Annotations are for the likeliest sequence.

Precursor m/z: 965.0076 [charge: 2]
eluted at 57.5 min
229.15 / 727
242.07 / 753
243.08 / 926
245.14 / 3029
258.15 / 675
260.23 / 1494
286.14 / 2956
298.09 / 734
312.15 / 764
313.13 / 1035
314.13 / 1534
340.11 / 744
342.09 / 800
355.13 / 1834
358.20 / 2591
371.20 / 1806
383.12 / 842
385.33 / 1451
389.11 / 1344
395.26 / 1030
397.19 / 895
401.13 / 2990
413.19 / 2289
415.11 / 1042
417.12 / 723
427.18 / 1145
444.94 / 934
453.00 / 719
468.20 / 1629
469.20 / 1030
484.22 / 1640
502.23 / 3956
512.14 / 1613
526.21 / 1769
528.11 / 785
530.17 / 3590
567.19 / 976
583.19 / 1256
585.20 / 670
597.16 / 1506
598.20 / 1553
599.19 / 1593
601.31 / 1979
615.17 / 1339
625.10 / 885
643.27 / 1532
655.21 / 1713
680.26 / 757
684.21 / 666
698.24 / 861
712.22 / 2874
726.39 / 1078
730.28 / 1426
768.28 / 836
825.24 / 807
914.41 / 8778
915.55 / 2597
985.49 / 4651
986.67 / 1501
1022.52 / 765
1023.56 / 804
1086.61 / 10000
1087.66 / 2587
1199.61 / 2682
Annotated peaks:
  260.23 y2 +LK
  389.11 y3 +E
  502.23 y4 +I
  601.31 y5 +V
  914.41 y8 +PTD
  985.49 y9 +A
  1086.61 y10 +T
  1199.61 y11 +I
  286.14 b3 +DGL
  401.13 b4 +D
  530.17 b5 +E
  643.27 b6 +L
  730.28 b7 +S
  242.07 y2-H2O
  243.08 y2-NH3
  371.20 y3-H2O
  383.12 b4-H2O
  512.14 b5-H2O
  712.22 b7-H2O
  258.15 a3
  615.17 a6
  484.22 y4-H2O or y9-H2O^2+
  915.55 y8 isotope
  986.67 y9 isotope
  1087.66 y10 isotope
Leading candidate: DGLDELSITAPTDVIELK
Estimated confidence: 99%
Modified residues: none
Error: +0.9 ppm
Bond coverage: 12 of 17
From protein: Anthranilate phosphoribosyltransferase (trpD, P03947)
Position in protein: 220-237
Organism: Bacillus subtilis
Neutral mass: 1928.001 Da
Stretches of unproven order: D1-L3, P11-D13, L17-K18

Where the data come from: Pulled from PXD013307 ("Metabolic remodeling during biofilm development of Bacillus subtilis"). Biological source: Bacillus subtilis subsp. subtilis NCIB 3610 = ATCC 6051 = DSM 10. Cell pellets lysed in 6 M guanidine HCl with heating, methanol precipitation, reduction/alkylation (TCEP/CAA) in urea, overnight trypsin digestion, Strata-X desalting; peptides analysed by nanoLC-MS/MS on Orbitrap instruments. Sample conditions: strain: NCIB 3610; material: pellicle biofilm cells; time: 28 h. Digestion of the proteins employed trypsin. The fragmentation method was HCD. Fragments were measured at unit resolution, so match them within 0.5 m/z.